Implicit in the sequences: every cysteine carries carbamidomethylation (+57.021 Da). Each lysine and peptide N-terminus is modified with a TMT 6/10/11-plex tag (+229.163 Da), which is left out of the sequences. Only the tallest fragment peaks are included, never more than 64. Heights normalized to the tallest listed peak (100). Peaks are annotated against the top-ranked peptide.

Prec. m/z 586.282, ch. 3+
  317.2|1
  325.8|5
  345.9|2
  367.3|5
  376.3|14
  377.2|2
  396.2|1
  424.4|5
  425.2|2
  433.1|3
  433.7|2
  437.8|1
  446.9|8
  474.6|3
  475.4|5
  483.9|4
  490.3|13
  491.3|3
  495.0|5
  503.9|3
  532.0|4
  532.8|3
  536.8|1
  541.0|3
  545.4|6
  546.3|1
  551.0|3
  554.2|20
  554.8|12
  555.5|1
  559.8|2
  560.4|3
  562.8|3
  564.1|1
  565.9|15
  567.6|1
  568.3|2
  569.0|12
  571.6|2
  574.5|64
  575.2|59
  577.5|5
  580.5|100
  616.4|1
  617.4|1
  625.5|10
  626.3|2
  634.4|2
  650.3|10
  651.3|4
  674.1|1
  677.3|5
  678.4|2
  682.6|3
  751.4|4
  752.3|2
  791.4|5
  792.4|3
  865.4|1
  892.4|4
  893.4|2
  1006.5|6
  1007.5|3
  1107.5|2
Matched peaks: y1 = 376.3; y2 = 490.3; y3 = 650.3; y3²⁺ = 325.8; y4 = 751.4; y5 = 865.4; y6²⁺ = 483.9; y7²⁺ = 541.0; b4 = 677.3; b5 = 791.4; b6 = 892.4; b6²⁺ = 446.9; b7 = 1006.5; b7²⁺ = 503.9; b8 = 1107.5; b8²⁺ = 554.2; b9²⁺ = 634.4; b9-H2O²⁺ = 625.5; precursor-H2O³⁺ = 580.5; y1 M+1 = 377.2; y2 M+1 = 491.3; y3 M+1 = 651.3; b4 M+1 = 678.4; y4 M+1 = 752.3; b5 M+1 = 792.4; b6 M+1 = 893.4; b7 M+1 = 1007.5
Possible peptides:
1. DCTANTNTCNK (confidence 99%)
Calculated monoisotopic mass: 1755.8286 Da
Matched intensity: 49%
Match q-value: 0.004
Species: Rattus norvegicus
Termini: one end was not made by the enzyme

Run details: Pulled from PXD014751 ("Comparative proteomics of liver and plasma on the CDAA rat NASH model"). The sample is from Rattus norvegicus. The sample: strain: Han Wistar (RjHan:WI); time: 12 weeks on diet; diet: CDAA and CSAA animals mixed in one TMT plex. The protease here was trypsin. Instrument used: Orbitrap Fusion Lumos. Fragmentation used: CID. Fragments were measured at unit resolution, so match them within 0.5 m/z.